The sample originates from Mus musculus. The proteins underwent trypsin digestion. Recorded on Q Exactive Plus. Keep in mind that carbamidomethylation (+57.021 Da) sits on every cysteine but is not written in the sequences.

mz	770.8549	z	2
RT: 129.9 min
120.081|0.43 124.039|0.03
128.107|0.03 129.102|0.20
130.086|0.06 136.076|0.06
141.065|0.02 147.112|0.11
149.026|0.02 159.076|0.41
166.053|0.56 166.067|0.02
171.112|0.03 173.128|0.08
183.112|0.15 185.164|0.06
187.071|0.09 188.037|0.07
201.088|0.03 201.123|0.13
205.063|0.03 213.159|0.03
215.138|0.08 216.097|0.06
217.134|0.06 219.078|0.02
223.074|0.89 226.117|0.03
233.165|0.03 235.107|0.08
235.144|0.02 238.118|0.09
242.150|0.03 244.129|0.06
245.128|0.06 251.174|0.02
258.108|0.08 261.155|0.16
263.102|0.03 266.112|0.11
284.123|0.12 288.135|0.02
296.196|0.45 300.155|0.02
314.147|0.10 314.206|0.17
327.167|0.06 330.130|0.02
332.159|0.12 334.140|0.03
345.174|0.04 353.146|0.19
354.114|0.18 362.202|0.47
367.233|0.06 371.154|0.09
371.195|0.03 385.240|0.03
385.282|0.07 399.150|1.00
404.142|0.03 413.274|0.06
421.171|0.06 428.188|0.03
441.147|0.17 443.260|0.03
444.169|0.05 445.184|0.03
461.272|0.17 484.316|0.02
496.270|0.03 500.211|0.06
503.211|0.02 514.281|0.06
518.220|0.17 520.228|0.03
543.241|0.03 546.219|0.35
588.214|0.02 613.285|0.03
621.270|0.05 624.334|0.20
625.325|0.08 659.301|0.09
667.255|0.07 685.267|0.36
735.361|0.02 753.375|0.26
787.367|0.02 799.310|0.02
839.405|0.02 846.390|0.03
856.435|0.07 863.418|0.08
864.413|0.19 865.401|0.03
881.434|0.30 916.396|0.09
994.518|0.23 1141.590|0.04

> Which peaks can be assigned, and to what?
166.053 is y1 | 223.074 is y2 | 354.114 is y3 | 441.147 is y4 | 588.214 is y5 | 685.267 is y6 | 799.310 is y7 | 201.123 is b2 | 314.206 is b3 | 413.274 is b4 | 484.316 is b5 | 856.435 is b8 | 159.076 is y2-64 | 205.063 is y2-18 | 621.270 is y6-64 | 667.255 is y6-18 | 183.112 is b2-18 | 296.196 is b3-18 | 839.405 is b8-17 | 173.128 is a2 | 385.282 is a4 | 300.155 is internal-VAE | 314.147 is internal-PFS-18 | 330.130 is internal-AEE | 332.159 is internal-PFS | 444.169 is internal-AEEN | 120.081 is imm. F

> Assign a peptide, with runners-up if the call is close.
VTLVAEENPFSMGM(+15.99) (very strong)